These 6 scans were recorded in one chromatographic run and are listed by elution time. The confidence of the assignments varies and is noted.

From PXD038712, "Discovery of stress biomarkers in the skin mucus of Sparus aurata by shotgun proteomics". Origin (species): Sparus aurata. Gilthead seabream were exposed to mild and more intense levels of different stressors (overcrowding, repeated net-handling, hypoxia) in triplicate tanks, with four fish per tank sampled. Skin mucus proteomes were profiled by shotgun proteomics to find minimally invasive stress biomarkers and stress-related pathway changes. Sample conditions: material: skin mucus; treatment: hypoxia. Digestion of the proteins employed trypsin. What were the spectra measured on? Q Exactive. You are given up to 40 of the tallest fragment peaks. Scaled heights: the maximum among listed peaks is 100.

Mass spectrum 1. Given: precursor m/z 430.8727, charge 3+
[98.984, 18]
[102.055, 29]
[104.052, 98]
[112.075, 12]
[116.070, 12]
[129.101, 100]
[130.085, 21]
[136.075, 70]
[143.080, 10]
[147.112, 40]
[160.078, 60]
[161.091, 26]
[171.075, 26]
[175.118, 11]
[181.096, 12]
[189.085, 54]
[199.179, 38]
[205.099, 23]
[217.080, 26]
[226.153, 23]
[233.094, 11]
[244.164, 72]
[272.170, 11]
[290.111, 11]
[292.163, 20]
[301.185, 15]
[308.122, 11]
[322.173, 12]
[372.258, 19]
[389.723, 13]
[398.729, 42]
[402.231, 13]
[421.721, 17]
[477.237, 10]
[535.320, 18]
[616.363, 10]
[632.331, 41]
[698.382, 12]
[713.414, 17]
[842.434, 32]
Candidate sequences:
1. MTSEGSYYKPK (99%)
Species: Sparus aurata
Stretches of unproven order: M1-T2, S3-E4, G5-S6
Assignments: 147.112: y1 | 244.164: y2 | 372.258: y3 | 535.320: y4 | 698.382: y5 | 842.434: y7 | 421.721: y7++ | 233.094: b2 | 129.101: y1-H2O | 130.085: y1-NH3 | 226.153: y2-H2O | 477.237: y8-H2O++ | 205.099: a2 | 290.111: int. GSY-H2O | 308.122: int. GSY | 102.055: imm(E) | 104.052: imm(M) | 136.075: imm(Y)
Likely interfering peptide: M[Oxidation]PTITGPK, 2+, precursor 430.73. Ions: 301.185: y3 | 402.231: y4 | 616.363: y6 | 713.414: y7

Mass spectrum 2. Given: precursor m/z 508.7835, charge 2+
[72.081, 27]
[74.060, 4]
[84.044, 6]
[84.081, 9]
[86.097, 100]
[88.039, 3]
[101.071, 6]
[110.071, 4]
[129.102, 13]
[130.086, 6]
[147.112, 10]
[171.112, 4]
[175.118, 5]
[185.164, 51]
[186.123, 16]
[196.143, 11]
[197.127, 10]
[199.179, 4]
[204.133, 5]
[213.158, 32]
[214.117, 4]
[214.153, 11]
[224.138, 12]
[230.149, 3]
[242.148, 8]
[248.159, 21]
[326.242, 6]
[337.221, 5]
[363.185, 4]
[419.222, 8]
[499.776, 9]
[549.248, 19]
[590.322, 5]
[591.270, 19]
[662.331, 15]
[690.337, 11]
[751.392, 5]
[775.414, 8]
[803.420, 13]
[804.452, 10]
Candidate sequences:
1. QLILGEDTK (99%)
Species: Sparus aurata
Stretches of unproven order: Q1-L2, G5-E6
Assignments: 147.112: y1 | 248.159: y2 | 363.185: y3 | 549.248: y5 | 662.331: y6 | 775.414: y7 | 242.148: b2 | 129.102: y1-H2O | 130.086: y1-NH3 | 230.149: y2-H2O | 224.138: b2-H2O | 337.221: b3-H2O | 751.392: b7-H2O | 101.071: a1 | 214.153: a2 | 499.776: prec-H2O++ | 171.112: int. LG | 74.060: imm(T) | 84.044: imm(E-H2O) | 84.081: imm(K-NH3) | 86.097: imm(L/I) | 88.039: imm(D)

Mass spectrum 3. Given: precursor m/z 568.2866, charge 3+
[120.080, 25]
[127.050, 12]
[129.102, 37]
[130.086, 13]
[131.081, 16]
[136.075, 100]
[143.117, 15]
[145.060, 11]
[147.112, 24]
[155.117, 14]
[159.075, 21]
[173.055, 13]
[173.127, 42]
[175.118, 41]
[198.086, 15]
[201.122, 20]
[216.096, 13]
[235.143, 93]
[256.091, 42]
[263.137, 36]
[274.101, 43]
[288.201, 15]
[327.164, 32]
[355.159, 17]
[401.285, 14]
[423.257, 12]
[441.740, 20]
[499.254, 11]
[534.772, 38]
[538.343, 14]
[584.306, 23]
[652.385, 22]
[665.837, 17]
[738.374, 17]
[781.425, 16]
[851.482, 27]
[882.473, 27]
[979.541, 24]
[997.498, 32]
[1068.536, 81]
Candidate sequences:
1. GDTVYVADTENHLIR (99%)
Species: Sparus aurata
Stretches of unproven order: G1-D2
Assignments: 175.118: y1 | 288.201: y2 | 401.285: y3 | 538.343: y4 | 652.385: y5 | 781.425: y6 | 882.473: y7 | 441.740: y7++ | 997.498: y8 | 499.254: y8++ | 1068.536: y9 | 534.772: y9++ | 584.306: y10++ | 665.837: y11++ | 173.055: b2 | 274.101: b3 | 256.091: b3-H2O | 355.159: b4-H2O | 145.060: a2 | 173.127: int. TV-CO | 201.122: int. TV | 235.143: int. VY-CO | 263.137: int. VY | 136.075: imm(Y)

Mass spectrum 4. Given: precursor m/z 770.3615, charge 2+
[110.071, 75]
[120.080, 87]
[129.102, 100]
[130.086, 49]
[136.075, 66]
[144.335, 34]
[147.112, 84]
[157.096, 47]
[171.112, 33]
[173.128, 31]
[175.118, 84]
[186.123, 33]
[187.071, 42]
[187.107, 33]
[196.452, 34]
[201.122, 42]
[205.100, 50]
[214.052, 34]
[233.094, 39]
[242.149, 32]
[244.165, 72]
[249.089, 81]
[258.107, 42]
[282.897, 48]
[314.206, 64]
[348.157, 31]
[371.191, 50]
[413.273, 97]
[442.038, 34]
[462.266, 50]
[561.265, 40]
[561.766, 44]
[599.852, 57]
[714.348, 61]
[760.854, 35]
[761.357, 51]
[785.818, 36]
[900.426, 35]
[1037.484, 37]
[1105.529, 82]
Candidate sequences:
1. TM[Oxidation]VSPPSSFSQPMK (70%)
2. EQIMHWHDSLSR selected as M+1 (10%)
3. anything else (20%)
Assignments for the first candidate: 147.112: y1 | 1105.529: y10 | 249.089: b2 | 348.157: b3 | 129.102: y1-H2O | 130.086: y1-NH3 | 371.191: b4-CH4SO | 761.357: prec-H2O++ | 120.080: imm(F)

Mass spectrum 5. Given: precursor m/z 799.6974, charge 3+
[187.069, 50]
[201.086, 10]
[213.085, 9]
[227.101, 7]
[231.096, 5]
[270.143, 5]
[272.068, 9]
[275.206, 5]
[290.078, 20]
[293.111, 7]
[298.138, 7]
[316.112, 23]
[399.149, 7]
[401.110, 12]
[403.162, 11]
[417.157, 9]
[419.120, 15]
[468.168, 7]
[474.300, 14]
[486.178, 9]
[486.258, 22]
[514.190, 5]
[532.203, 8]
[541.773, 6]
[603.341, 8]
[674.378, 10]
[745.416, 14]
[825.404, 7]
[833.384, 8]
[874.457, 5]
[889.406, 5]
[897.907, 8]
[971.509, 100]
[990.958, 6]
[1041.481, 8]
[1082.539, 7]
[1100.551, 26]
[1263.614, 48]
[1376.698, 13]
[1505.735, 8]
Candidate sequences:
1. DAETSVEC[Carbamidomethyl]EIYEPEAAEAQKK (99%)
Species: Sparus aurata
Stretches of unproven order: D1-A2, S5-V6, A18-Q19
Assignments: 275.206: y2 | 474.300: y4 | 603.341: y5 | 674.378: y6 | 745.416: y7 | 874.457: y8 | 971.509: y9 | 486.258: y9++ | 1100.551: y10 | 1263.614: y11 | 1376.698: y12 | 1505.735: y13 | 833.384: y14++ | 897.907: y15++ | 990.958: y17++ | 1041.481: y18++ | 187.069: b2 | 316.112: b3 | 417.157: b4 | 1082.539: y10-H2O | 541.773: y10-H2O++ | 399.149: b4-H2O | 486.178: b5-H2O | 201.086: int. AE | 213.085: int. ET-H2O | 227.101: int. EP | 231.096: int. ET | 272.068: int. EC[Carbamidomethyl]-H2O | 290.078: int. EC[Carbamidomethyl] | 293.111: int. YE | 298.138: int. PEA | 401.110: int. EC[Carbamidomethyl]E-H2O | 403.162: int. C[Carbamidomethyl]EI | 419.120: int. EC[Carbamidomethyl]E | 532.203: int. EC[Carbamidomethyl]EI

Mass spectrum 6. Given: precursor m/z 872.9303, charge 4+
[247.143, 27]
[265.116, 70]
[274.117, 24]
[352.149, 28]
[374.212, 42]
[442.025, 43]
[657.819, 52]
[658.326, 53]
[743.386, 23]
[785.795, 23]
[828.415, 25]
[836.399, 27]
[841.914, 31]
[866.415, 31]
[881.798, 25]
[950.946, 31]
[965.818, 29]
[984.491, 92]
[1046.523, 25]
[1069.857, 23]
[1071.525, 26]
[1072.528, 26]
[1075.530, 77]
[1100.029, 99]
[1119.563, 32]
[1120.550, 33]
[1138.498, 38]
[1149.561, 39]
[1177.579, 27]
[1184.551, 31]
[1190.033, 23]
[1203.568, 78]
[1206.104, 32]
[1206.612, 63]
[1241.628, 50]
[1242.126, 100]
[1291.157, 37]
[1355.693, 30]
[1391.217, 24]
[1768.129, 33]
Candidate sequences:
1. TYSWGNAQVALVGNKLDLEDDRQVPTEDAQR (90%)
Species: Sparus aurata
Stretches of unproven order: T1-Y2, G5-Q8, N14-D17, L18-D20, D21-D28, A29-R31
Assignments: 374.212: y3 | 657.819: y11++ | 836.399: y14++ | 1071.525: y18++ | 1100.029: y19++ | 1149.561: y20++ | 1206.104: y21++ | 1241.628: y22++ | 1291.157: y23++ | 984.491: y27+++ | 1046.523: y28+++ | 1075.530: y29+++ | 265.116: b2 | 352.149: b3 | 274.117: int. SW | 658.326: y11++ isotope | 1206.612: y21++ isotope | 1242.126: y22++ isotope